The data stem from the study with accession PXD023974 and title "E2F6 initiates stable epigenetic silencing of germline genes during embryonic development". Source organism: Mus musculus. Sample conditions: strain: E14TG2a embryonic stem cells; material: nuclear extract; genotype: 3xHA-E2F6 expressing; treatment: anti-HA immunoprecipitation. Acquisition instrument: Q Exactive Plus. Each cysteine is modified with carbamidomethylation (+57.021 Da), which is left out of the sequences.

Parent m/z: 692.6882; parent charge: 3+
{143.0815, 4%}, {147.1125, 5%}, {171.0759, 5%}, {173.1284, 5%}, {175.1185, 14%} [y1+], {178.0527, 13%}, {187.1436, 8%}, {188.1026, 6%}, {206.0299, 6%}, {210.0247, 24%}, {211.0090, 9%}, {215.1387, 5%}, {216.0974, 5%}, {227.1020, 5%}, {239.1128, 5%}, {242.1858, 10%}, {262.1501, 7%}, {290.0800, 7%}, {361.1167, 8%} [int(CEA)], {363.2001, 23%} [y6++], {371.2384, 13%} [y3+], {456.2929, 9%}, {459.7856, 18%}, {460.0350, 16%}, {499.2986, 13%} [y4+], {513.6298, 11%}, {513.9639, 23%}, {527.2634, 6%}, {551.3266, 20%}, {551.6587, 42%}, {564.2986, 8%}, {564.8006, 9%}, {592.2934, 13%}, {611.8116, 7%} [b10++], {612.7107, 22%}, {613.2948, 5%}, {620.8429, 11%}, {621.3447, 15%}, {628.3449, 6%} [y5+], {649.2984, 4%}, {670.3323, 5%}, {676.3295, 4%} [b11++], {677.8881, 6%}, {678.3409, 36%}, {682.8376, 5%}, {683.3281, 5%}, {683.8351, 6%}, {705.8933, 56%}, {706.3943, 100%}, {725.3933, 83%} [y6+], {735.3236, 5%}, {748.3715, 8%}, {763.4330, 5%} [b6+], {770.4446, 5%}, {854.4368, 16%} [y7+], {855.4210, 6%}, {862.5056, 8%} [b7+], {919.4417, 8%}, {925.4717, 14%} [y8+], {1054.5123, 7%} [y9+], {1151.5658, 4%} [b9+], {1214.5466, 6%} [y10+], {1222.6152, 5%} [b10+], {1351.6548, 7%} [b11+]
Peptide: KKLEYTVCEAEPEQPVR
Match confidence: 99%
Competing matches: none found
Chemical formula: C90H146N24O30S
Monoisotopic mass: 2075.0357 Da
Bonds covered: 10 of 16
Protein's organism: Mus musculus
Measured neutral mass: 2075.043 Da
Stretches of unproven order: K1-T6, P15-V16